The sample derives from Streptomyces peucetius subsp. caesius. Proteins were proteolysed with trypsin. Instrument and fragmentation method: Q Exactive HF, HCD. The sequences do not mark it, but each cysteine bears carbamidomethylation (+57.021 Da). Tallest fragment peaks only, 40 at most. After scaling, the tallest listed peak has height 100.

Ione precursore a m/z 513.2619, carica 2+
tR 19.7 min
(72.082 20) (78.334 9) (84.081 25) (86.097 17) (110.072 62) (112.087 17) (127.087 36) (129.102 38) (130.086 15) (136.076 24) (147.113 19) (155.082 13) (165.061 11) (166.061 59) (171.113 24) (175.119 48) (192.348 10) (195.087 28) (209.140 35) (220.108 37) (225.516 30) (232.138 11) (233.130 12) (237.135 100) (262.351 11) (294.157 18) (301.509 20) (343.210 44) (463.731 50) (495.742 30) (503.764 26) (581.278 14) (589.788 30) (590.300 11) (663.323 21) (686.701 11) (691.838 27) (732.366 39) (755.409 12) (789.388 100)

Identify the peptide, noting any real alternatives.
* VHGPYEPAR: 99%

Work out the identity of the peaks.
237.14 b2 | 789.39 y7 | 110.07 H immonium | 463.73 y8²⁺ | 175.12 y1 | 343.21 y3 | 732.37 y6 | 127.09 int(GP-CO) | 209.14 a2 | 195.09 int(HG) | 136.08 Y immonium | 72.08 V immonium | 294.16 b3 | 112.09 R-NH3 immonium | 155.08 int(GP)

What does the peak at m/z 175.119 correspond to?
m/z 175.119 is y1: the last residue (R), charge 1+.